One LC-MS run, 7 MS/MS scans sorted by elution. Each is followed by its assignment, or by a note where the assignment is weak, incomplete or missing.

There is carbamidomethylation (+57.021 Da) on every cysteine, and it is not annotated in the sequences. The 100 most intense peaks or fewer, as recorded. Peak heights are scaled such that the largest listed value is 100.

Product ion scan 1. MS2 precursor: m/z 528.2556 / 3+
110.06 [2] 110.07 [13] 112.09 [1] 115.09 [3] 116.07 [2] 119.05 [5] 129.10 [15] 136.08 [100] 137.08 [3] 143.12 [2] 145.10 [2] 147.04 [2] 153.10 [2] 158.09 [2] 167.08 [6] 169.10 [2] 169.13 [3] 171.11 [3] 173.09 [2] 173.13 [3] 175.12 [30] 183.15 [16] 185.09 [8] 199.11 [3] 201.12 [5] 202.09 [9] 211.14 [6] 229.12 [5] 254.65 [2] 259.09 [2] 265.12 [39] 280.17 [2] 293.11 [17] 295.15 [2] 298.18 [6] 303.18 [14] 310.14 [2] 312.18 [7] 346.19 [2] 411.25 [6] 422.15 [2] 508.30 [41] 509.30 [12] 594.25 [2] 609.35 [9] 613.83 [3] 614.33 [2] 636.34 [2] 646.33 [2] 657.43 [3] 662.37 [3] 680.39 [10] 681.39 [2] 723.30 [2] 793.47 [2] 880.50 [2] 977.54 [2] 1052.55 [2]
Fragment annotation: nothing assigned
First choice: not identified

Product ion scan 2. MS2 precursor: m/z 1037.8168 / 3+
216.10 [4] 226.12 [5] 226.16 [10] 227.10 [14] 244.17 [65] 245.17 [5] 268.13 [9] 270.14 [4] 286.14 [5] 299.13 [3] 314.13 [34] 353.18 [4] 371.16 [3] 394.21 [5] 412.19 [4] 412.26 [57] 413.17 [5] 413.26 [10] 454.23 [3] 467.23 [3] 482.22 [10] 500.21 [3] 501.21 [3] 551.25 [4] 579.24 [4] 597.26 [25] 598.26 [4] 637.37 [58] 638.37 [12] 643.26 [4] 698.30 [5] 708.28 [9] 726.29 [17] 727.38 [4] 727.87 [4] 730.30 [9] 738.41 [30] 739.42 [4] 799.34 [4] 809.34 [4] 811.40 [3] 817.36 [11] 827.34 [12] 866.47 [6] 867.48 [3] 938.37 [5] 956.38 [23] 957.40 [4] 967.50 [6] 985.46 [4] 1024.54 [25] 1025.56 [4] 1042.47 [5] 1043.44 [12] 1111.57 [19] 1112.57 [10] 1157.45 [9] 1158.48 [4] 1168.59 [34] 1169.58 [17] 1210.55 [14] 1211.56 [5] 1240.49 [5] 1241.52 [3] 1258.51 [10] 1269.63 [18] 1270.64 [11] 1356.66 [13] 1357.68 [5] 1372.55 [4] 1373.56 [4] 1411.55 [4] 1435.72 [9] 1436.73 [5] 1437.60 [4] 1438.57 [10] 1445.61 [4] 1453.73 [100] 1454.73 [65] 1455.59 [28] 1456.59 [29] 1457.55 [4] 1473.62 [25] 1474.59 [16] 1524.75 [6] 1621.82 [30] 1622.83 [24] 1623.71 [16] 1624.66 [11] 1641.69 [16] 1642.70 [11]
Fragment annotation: nothing assigned
First choice: none found

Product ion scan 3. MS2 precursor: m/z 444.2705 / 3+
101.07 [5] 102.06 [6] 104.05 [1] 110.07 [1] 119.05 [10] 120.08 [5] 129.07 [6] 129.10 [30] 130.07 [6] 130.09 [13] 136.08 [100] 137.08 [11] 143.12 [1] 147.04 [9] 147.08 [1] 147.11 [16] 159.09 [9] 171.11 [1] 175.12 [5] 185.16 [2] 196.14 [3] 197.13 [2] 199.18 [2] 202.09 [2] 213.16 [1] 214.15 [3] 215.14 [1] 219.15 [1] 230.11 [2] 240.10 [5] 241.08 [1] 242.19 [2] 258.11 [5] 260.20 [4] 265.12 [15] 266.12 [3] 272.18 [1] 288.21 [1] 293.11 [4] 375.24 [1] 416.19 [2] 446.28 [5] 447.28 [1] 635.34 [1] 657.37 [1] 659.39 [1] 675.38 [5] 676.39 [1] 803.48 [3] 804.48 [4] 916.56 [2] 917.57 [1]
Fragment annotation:
y1: 147.11
y2: 260.20
y3: 446.28
y6: 659.39
b2: 242.19
y1-H2O: 129.10
y1-NH3: 130.09
imm(W): 159.09
y3 iso1: 447.28
First choice: KLTGIASGVGWIK via the M+1 peak
Confidence: likely

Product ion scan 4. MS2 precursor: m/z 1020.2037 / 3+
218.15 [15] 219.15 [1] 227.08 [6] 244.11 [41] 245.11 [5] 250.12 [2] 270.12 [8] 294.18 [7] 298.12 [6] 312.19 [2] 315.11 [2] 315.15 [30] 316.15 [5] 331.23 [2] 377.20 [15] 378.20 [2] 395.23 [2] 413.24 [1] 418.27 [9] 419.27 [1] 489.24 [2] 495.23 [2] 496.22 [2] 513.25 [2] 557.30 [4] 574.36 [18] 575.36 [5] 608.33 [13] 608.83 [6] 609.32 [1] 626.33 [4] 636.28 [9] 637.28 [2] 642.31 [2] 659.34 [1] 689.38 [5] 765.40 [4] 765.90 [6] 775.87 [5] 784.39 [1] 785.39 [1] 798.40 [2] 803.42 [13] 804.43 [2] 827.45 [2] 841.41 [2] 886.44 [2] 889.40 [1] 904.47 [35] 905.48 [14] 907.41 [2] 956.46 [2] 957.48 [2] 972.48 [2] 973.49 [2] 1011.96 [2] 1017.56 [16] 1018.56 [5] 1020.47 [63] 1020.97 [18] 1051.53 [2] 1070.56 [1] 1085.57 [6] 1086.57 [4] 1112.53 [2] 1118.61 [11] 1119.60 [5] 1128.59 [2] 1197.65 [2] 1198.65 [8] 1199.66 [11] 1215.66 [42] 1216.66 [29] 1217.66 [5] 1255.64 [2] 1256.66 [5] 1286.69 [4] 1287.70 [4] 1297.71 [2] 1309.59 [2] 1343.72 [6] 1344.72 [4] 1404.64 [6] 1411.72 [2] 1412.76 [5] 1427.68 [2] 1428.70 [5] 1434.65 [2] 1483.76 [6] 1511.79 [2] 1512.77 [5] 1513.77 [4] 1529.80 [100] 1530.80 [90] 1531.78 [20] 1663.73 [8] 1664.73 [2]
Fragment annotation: nothing assigned
First choice: unassigned

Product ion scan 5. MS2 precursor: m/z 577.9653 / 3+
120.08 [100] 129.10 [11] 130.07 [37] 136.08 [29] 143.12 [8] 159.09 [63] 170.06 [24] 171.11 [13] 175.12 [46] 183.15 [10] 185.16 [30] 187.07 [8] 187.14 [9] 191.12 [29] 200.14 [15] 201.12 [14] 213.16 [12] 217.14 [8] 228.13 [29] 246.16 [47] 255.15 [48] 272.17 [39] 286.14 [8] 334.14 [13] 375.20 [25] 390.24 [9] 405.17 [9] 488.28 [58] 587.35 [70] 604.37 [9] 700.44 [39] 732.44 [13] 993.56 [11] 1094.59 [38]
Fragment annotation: nothing assigned
First choice: unassigned

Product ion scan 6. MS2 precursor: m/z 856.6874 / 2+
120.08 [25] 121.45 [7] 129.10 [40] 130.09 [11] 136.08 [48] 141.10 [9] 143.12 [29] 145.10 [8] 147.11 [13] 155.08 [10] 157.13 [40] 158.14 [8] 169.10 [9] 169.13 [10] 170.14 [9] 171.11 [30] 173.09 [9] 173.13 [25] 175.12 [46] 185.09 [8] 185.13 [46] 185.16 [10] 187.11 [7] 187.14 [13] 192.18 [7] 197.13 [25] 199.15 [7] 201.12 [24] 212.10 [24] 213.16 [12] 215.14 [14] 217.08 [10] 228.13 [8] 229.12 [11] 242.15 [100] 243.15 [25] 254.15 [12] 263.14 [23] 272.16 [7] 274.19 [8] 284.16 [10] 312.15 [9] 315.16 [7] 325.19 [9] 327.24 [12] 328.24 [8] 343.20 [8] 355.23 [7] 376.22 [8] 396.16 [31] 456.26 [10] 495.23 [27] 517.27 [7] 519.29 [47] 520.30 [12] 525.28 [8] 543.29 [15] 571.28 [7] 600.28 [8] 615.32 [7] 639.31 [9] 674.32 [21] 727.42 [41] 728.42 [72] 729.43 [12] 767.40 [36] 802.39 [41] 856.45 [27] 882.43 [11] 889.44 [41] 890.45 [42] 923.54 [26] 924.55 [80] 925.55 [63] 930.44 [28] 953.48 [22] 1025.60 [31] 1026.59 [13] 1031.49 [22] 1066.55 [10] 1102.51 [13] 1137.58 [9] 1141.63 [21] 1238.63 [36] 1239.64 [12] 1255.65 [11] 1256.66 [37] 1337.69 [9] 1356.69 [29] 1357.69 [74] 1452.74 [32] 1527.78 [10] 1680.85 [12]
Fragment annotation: nothing assigned
First choice: unidentified

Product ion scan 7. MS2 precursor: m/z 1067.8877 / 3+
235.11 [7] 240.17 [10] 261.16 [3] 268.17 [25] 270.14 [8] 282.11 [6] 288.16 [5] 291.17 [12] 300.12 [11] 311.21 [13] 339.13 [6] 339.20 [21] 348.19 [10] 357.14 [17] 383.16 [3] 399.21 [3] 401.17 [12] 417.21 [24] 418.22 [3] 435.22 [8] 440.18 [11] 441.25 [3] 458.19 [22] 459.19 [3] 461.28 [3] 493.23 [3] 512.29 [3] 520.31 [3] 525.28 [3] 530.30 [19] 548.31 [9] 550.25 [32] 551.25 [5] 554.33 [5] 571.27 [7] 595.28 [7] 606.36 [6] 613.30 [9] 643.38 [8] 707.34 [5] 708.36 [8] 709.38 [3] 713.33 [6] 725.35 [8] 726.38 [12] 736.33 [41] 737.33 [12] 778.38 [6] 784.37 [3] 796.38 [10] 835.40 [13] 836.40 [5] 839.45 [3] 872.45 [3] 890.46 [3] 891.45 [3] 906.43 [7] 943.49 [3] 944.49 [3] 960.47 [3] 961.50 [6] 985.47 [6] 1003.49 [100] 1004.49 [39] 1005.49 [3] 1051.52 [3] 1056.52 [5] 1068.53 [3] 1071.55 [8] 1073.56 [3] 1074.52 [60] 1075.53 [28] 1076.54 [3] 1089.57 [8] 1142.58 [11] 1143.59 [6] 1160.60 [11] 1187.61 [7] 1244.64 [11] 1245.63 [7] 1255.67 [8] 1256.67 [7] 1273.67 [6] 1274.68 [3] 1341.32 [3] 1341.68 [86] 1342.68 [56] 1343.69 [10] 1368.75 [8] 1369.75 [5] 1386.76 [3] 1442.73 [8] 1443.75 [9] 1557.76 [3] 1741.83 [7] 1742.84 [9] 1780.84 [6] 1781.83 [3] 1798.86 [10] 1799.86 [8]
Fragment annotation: nothing assigned
First choice: no reliable match

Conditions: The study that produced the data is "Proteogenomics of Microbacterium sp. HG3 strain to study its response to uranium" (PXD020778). The specimen is from Microbacterium sp. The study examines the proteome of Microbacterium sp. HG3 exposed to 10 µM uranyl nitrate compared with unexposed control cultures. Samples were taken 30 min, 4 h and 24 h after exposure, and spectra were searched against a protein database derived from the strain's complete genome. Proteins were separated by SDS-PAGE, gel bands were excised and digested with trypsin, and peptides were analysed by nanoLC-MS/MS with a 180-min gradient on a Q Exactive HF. Sample details: strain: HG3. Digestion enzyme: trypsin. Mass spectrometer: Q Exactive HF.